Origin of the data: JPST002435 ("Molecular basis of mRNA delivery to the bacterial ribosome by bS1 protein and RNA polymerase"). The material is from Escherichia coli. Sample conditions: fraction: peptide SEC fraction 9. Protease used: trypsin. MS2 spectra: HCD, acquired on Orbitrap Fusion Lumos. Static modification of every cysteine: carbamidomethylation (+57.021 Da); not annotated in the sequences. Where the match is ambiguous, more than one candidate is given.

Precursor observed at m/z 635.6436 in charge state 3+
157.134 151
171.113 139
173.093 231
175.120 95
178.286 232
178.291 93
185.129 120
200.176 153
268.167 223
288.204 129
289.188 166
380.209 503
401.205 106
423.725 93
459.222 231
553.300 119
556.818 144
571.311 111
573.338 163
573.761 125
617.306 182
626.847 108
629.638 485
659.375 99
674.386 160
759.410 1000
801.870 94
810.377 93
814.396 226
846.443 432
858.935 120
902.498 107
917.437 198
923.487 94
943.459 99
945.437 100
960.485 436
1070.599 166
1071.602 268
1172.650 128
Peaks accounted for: y(3) at 289.188 | y(7) at 759.410 | y(7)^2+ at 380.209 | y(8) at 846.443 | y(8)^2+ at 423.725 | y(9) at 960.485 | y(15)^2+ at 810.377 | y(17)^2+ at 917.437 | b(2) at 173.093 | b(4) at 401.205 | b(6) at 571.311 | b(8) at 814.396 | b(9) at 945.437 | y(9)-17 at 943.459 | y(15)-17^2+ at 801.870 | b(3)-18 at 268.167 | b(6)-18 at 553.300 | precursor-18^3+ at 629.638 | int. GL at 171.113
Best candidate: ATIDGLENMNSPE(me)MVAAK 85%
Modified residues: methylation on E13
Elemental formula: C79H133N21O29S2
Calculated monoisotopic mass: 1903.9019 Da
Backbone bonds with an ion: 10 of 17
Protein: Small ribosomal subunit protein uS5 (rpsE, P0A7W3)
Protein positions: 139-156
Residues whose order the peaks leave open: G5-L6, E7-N8, P12-V15, A16-K18